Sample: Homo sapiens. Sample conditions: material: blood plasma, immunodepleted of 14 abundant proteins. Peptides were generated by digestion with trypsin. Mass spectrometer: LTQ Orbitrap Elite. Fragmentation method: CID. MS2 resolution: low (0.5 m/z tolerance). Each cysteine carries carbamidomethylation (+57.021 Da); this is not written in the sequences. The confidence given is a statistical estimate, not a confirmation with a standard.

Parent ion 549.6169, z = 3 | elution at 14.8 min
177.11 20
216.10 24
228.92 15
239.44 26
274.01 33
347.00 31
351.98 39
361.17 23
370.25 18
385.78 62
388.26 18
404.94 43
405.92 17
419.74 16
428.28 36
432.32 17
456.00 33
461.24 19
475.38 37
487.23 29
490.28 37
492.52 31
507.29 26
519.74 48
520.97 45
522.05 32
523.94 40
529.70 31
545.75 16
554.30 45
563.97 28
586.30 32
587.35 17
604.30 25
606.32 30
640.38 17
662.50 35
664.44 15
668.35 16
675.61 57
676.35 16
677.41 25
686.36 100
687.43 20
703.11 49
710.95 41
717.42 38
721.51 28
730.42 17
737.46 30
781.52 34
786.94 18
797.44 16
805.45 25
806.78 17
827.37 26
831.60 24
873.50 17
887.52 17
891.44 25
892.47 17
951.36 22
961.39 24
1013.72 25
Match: [Formyl]-TKKQELSEAEQATR
Match probability: 75%
Peak annotations: 347.00 y3+; 475.38 y4+; 487.23 b8++; 604.30 y5+; 677.41 b12-H2O++; 686.36 b12++; 891.44 y8+; 892.47 y8+ isotope